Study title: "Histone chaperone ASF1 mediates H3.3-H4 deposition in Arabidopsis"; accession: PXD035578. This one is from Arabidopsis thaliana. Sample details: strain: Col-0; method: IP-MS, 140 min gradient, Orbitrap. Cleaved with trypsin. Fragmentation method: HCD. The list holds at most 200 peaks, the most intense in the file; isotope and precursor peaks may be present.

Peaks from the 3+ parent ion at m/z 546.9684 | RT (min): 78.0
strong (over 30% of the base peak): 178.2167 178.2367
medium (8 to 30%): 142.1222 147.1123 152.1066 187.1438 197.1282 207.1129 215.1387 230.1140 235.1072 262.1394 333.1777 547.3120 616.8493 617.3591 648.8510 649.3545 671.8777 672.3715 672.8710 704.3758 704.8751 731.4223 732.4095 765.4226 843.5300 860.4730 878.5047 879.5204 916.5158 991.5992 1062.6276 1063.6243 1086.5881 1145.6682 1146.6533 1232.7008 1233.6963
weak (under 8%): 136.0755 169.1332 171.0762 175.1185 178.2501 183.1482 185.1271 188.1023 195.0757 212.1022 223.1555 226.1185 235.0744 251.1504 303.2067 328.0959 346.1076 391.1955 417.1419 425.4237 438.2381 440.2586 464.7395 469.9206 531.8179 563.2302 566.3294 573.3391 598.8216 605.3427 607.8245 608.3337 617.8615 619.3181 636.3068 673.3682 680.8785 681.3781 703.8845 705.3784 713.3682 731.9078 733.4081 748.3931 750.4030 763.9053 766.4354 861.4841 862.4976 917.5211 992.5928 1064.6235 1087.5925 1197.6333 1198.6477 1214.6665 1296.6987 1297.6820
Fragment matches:
y1 147.1123
y2 262.1394
y3 333.1777
y6 765.4226
y7 878.5047
y8 991.5992
y9 1062.6276
y9 2+ 531.8179
y10 2+ 605.3427
y11 1296.6987
y11 2+ 648.8510
b2 215.1387
y6-NH3 748.3931
y10-CH4SO 1145.6682
y10-CH4SO 2+ 573.3391
y11-CH4SO 1232.7008
y11-CH4SO 2+ 616.8493
b2-H2O 197.1282
a2 187.1438
imm(Y) 136.0755
y11 2+ iso1 649.3545
y9 iso1 1063.6243
y9 iso2 1064.6235
y11-CH4SO iso1 1233.6963
ID: LTQSM[+15.9949]AIIRYIADK
Estimated probability: 0.99
PTMs: oxidation on M5
Monoisotopic mass: 1637.8811 Da
Precursor error: +1.4 ppm
Backbone bonds with an ion: 10 of 13
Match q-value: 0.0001
Species: Schistosoma japonicum